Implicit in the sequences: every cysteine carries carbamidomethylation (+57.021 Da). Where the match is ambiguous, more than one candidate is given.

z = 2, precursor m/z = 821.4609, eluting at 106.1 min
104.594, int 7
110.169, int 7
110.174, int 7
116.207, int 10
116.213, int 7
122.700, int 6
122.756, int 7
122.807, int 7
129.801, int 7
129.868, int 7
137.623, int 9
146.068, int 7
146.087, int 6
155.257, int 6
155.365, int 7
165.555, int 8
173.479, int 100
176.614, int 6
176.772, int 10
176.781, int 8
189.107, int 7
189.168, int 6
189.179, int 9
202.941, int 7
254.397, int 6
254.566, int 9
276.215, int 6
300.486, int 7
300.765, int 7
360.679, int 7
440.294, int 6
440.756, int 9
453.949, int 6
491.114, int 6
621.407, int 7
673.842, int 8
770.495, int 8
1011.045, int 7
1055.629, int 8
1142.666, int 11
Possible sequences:
- LGTDLSGLDLLQQIR	60%
Neutral mass: 1640.907 Da
Peak identities: 770.495 y6 | 1055.629 y9 | 1142.666 y10

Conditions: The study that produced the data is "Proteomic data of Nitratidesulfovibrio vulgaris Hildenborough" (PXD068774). Taxon: Nitratidesulfovibrio vulgaris str. Hildenborough. The protease here was trypsin. Spectra from Orbitrap Fusion, fragmentation method HCD.